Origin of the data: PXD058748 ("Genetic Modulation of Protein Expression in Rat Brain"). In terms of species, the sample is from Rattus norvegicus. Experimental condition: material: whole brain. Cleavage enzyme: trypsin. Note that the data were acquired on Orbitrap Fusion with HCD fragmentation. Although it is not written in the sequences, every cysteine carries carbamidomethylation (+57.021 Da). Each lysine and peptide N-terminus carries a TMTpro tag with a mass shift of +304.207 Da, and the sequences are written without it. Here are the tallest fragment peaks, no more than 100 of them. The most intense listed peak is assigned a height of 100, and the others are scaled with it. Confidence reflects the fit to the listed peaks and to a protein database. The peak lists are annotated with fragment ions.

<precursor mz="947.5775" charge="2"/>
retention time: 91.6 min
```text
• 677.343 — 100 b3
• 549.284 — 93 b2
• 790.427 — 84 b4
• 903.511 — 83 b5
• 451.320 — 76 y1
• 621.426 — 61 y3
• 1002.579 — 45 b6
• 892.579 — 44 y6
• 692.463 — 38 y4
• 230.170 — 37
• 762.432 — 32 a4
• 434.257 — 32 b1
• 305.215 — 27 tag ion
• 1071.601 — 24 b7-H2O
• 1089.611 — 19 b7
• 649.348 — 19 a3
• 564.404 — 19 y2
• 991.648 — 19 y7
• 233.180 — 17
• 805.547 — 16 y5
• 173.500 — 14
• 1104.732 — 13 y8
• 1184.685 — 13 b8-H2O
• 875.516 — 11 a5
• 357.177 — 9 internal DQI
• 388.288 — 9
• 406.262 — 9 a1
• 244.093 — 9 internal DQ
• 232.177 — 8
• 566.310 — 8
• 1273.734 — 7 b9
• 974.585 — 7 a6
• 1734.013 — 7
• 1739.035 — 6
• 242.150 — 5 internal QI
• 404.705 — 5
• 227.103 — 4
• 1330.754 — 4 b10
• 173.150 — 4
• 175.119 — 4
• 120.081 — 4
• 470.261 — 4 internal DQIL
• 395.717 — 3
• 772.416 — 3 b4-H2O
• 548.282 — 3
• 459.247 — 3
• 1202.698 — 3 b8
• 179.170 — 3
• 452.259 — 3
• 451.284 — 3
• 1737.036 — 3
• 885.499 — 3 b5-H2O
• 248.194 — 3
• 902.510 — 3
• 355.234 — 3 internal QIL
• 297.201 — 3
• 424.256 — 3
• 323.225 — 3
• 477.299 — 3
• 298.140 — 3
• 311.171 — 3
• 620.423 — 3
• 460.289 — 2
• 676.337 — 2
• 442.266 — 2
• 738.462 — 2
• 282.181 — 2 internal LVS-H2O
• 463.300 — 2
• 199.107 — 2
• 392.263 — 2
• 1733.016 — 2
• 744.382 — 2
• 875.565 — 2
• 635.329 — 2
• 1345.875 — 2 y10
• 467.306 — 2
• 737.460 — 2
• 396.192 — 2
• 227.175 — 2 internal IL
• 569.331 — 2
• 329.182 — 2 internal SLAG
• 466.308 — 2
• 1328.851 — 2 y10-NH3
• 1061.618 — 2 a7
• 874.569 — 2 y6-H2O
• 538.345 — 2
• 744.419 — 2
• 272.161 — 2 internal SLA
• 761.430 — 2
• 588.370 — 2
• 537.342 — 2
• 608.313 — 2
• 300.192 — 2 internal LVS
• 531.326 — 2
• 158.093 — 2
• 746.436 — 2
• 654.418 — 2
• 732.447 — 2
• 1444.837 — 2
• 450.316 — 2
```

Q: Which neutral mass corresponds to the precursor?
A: Evaluating 2 × (m/z − 1.00728) gives 1893.140 Da.

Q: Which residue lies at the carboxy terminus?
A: Lysine [K].

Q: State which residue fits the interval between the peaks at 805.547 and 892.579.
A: The gap comes to 87.032. The residue that fits is serine (S), residue mass 87.032.

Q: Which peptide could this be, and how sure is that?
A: EDQILVSLAGLK
Confidence: very high

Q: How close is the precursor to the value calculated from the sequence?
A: That is an error of -1.5 ppm, since the calculated m/z is 947.5789.

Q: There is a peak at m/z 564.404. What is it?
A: The signal at m/z 564.404 is annotated y2: the last 2 residues (LK), charge 1+.

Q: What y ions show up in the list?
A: y1, y2, y3, y4, y5, y6, y7, y8 and y10.